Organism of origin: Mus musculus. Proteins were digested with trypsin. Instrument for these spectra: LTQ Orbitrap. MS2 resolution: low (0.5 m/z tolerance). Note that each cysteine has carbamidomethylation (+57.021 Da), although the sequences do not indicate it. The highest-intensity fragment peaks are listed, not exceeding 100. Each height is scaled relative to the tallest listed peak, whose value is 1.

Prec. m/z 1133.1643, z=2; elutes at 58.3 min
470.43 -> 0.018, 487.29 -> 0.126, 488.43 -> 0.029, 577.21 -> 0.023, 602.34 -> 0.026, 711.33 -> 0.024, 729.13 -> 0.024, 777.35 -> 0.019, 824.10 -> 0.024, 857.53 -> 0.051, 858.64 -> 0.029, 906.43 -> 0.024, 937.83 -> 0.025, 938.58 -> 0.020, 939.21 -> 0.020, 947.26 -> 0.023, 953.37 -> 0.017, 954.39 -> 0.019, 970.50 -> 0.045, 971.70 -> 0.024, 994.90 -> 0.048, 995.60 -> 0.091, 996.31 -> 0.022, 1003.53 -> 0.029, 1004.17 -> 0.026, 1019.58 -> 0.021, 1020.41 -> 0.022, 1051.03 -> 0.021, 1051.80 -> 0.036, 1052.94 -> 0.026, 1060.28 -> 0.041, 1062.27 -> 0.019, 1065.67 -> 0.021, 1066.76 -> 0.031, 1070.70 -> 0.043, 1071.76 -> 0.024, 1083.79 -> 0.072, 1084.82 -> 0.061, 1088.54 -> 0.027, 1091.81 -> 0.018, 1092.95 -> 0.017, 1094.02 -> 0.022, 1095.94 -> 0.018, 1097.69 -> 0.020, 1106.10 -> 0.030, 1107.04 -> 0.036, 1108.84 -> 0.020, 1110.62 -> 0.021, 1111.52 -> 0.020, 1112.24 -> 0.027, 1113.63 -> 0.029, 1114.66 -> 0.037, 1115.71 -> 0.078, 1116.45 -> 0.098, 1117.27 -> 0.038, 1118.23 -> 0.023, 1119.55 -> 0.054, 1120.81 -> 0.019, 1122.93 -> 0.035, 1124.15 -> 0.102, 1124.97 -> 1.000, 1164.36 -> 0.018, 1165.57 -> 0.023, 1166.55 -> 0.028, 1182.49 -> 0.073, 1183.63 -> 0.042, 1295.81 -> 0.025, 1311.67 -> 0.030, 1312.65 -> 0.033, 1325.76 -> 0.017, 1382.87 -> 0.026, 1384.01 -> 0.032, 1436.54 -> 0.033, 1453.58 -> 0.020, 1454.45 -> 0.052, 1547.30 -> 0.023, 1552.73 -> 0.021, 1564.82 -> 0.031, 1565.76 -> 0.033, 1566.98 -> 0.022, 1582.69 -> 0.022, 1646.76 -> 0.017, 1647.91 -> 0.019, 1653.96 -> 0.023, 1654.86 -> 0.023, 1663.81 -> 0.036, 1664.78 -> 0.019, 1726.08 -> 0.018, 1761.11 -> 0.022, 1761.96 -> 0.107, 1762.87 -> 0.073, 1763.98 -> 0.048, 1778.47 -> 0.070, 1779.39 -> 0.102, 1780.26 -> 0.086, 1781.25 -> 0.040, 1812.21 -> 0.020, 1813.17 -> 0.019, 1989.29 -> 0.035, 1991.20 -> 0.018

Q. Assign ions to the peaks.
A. 487.29 is y4, 488.43 is y4 13C, 602.34 is y5, 857.53 is y7, 858.64 is y7 13C, 970.50 is y8, 971.70 is y8 13C, 1124.15 is prec-18^2, 1124.97 is prec-17^2, 1165.57 is b12-17, 1182.49 is b12, 1183.63 is b12 13C, 1295.81 is b13, 1311.67 is y11, 1382.87 is y12, 1653.96 is y15, 1654.86 is y15 13C, 1761.11 is b17-18, 1761.96 is b17-17, 1762.87 is b17-17 13C

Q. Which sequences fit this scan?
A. {"QVLLSAAEAAEVILRVDNIIK": "99%"}

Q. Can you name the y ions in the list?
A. y4, y5, y7, y8, y11, y12 and y15.

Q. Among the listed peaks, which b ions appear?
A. b12 and b13.

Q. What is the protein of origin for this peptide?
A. T-complex protein 1 subunit beta (Cct2, P80314), residues 502 to 522.